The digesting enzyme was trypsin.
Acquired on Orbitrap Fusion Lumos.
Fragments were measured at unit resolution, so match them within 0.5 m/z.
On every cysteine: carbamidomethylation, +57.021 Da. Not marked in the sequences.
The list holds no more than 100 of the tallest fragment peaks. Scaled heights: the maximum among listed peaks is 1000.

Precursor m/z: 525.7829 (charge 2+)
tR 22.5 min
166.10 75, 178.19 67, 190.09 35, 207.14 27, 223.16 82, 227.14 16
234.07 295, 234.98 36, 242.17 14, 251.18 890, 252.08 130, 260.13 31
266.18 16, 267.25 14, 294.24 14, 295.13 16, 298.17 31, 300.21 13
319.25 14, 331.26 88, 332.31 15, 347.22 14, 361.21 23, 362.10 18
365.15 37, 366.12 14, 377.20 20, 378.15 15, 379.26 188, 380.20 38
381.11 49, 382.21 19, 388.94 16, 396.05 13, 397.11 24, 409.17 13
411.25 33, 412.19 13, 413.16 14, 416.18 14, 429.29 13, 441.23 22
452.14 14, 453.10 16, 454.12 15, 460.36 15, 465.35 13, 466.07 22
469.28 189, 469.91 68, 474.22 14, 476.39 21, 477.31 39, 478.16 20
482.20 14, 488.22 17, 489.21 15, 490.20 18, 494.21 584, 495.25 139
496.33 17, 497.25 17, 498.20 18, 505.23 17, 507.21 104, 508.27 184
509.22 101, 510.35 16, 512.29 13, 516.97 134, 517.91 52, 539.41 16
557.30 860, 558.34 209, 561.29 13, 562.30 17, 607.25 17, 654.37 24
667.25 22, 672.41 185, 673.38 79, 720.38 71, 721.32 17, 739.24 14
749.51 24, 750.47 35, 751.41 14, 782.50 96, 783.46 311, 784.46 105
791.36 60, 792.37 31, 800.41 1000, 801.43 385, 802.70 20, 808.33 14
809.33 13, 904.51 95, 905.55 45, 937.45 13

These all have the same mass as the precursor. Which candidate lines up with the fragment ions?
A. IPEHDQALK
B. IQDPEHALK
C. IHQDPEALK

C (IHQDPEALK). Matched ions (b and y): 10 for A, 14 for B and 16 for C.

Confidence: secure
Fragment ions:
260.13,y2
331.26,y3
557.30,y5
672.41,y6
800.41,y7
469.28,y8^2
251.18,b2
379.26,b3
494.21,b4
720.38,b6
791.36,b7
904.51,b8
654.37,y6-18
782.50,y7-18
783.46,y7-17
361.21,b3-18
476.39,b4-18
477.31,b4-17
223.16,a2
516.97,p-18^2
380.20,b3 13C
495.25,b4 13C
558.34,y5 13C
673.38,y6 13C
721.32,b6 13C
784.46,y7-17 13C
792.37,b7 13C
801.43,y7 13C
905.55,b8 13C